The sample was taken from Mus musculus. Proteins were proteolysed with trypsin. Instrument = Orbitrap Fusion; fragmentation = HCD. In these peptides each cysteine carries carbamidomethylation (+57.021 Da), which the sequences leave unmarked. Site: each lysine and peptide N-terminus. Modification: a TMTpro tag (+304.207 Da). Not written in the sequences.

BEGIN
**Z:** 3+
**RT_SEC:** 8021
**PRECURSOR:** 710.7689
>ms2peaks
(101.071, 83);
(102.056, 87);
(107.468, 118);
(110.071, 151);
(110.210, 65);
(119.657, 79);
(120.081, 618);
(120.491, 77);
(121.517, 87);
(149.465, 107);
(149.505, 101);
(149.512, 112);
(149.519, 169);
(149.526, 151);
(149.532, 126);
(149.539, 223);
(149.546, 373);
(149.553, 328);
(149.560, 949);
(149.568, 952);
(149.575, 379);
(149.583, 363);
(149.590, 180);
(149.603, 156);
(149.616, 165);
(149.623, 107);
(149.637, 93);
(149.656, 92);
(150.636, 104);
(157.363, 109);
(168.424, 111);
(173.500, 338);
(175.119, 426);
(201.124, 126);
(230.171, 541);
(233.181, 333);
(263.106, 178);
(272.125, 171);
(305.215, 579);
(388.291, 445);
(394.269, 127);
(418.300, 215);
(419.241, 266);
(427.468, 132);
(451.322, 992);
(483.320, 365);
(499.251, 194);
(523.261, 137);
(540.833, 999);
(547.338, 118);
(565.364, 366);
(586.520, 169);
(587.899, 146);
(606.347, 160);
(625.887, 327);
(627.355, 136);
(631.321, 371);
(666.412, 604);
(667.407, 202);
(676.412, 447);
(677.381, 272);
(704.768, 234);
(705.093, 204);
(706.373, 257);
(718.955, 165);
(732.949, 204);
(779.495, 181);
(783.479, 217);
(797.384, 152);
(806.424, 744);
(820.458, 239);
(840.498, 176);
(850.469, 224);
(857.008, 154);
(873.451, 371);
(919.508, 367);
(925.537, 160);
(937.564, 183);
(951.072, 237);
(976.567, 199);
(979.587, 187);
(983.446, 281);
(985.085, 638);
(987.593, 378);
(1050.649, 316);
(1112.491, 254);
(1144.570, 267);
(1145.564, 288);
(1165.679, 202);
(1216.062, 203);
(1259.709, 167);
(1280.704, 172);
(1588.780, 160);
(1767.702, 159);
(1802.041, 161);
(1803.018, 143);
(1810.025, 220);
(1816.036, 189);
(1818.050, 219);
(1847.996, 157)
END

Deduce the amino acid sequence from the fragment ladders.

The neutral mass of the precursor (m/z 710.7689, 3+) is 2129.285 Da.

Start at 19.018 (water plus a proton) and follow the y series from the C-terminus:
y1 451.322: +432.304 = K(+304.21)
y2 565.364: +114.042 = N
y3 666.412: +101.048 = T
y4 779.495: +113.083 = L/I
y6 937.564: +158.069 = perhaps A + S, or G + T (order unknown)
y7 1050.649: +113.085 = L/I
y8 1165.679: +115.030 = D
y9 1280.704: +115.025 = D
From the final y ion to the full peptide (MH+): 849.59 = perhaps K(+304.21) + L/I, after taking off the terminal +304.21 (order unknown)

These singly charged ions give only part of the sequence: <gap 849.59>DDL<gap 158.069>LTNK. Any L could be I.

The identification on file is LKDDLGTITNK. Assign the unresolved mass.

849.59 = (tmtpro)-LK(tmtpro) (calculated 849.593)
158.069 = GT (calculated 158.069)
Total: 2129.288 Da calculated, 2129.285 Da from the precursor.

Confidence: 99%
Peaks accounted for: 540.833 [b4++]; 451.322 [y1]; 666.412 [y3]; 305.215 [intact tag]; 676.412 [b7++]; 565.364 [y2]; 483.320 [b3++]; 625.887 [b6++]; 1050.649 [y7]; 704.768 [p-H2O+++]; 783.479 [b9++]; 418.300 [b1]; 732.949 [b8++]; 705.093 [p-NH3+++]; 667.407 [b7-H2O++]; 1165.679 [y8]; 937.564 [y6]; 779.495 [y4]; 840.498 [b10++]; 1280.704 [y9]; 857.008 [y10++]